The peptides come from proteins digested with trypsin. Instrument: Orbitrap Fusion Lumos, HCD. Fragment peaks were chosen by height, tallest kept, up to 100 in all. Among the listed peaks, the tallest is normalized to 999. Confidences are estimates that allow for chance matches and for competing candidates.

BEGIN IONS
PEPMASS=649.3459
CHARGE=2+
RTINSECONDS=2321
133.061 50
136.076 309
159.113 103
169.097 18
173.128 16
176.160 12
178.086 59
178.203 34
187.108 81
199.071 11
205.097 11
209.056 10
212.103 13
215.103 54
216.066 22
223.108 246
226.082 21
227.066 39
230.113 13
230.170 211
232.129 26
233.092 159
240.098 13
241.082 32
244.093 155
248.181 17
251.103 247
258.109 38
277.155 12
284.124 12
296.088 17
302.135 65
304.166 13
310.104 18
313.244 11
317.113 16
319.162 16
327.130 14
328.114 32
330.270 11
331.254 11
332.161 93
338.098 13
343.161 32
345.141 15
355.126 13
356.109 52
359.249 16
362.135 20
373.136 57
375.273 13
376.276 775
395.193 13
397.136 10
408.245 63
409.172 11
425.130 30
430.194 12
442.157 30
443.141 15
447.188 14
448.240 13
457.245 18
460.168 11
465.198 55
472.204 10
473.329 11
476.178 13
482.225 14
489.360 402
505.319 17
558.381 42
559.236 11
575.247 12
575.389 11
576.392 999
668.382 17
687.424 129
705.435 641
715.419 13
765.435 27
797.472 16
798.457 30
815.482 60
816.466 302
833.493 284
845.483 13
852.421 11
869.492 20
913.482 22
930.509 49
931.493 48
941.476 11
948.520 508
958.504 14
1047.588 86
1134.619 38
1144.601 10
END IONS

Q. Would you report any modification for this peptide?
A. Yes, it is modified: a TMT 6/10/11-plex tag on K9.

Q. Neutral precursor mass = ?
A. From (m/z − 1.00728) × 2 we get 1296.677 Da.

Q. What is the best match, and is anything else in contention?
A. YSVDQESLK(tmt)
How sure: high, 99%

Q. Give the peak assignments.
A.
mz,ion
136.076,imm. Y
159.113,SV-CO internal
169.097,SV-H2O internal
187.108,SV internal
215.103,VD internal
223.108,a2
230.113,QE-CO internal
230.170,whole tag
233.092,b2-H2O
240.098,QE-H2O internal
244.093,DQ internal
251.103,b2
258.109,QE internal
284.124,SVD-H2O internal
302.135,SVD internal
327.130,QES-H2O internal
332.161,b3-H2O
343.161,VDQ internal
345.141,QES internal
355.126,DQE-H2O internal
359.249,y1-NH3
373.136,DQE internal
376.276,y1
408.245,y5-H2O 2+
430.194,SVDQ internal
447.188,b4-H2O
460.168,DQES internal
465.198,b4
472.204,VDQE internal
489.360,y2
558.381,y3-H2O
575.247,b5-H2O
576.392,y3
687.424,y4-H2O
705.435,y4
815.482,y5-H2O
816.466,y5-NH3
833.493,y5
930.509,y6-H2O
931.493,y6-NH3
948.520,y6
1047.588,y7
1134.619,y8

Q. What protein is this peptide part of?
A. Neurolysin, mitochondrial (Nln, Q91YP2), residues 373 to 381.

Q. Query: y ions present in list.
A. y1, y2, y3, y4, y5, y6, y7 and y8.